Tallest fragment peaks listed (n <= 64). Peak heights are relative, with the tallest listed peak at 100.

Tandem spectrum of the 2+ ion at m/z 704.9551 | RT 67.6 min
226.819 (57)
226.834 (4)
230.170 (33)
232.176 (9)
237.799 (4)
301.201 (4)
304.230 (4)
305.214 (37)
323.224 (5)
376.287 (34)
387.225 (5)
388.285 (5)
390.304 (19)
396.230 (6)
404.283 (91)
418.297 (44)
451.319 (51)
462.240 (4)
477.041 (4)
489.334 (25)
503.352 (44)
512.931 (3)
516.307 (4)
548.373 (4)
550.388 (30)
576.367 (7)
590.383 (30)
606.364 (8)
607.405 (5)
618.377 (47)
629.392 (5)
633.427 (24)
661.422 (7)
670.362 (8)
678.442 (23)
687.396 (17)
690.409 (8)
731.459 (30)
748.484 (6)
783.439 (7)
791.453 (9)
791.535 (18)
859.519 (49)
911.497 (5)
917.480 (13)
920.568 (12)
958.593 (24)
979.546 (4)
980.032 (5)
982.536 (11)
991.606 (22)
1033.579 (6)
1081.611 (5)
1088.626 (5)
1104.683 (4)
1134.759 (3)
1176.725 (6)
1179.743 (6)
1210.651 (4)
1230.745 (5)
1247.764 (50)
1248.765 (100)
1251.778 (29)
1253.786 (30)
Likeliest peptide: (+304.21)-LAELQVK(+304.21)
Probability: 0.99
Also possible: none
Elemental formula: C52[13C]14H115N11[15N]4O17
Calculated mass: 1407.8946 Da
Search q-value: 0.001
Precursor neutral mass: 1407.896 Da
Order taken from the database: none
Annotated peaks: {"451.319": "y1", "550.388": "y2", "678.442": "y3", "791.535": "y4", "920.568": "y5", "991.606": "y6", "418.297": "b1", "489.334": "b2", "618.377": "b3", "731.459": "b4", "859.519": "b5", "958.593": "b6", "661.422": "y3-NH3", "390.304": "a1", "590.383": "a3", "305.214": "intact tag"}

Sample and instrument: The sample was prepared from Bdellovibrio bacteriovorus HD100. Sample conditions: strain: HD100 and K-12 MG1655; material: cell pellet; genotype: wild type; medium: Ca/HEPES buffer. Protease for the digest: trypsin. Acquisition instrument: Orbitrap Fusion Lumos.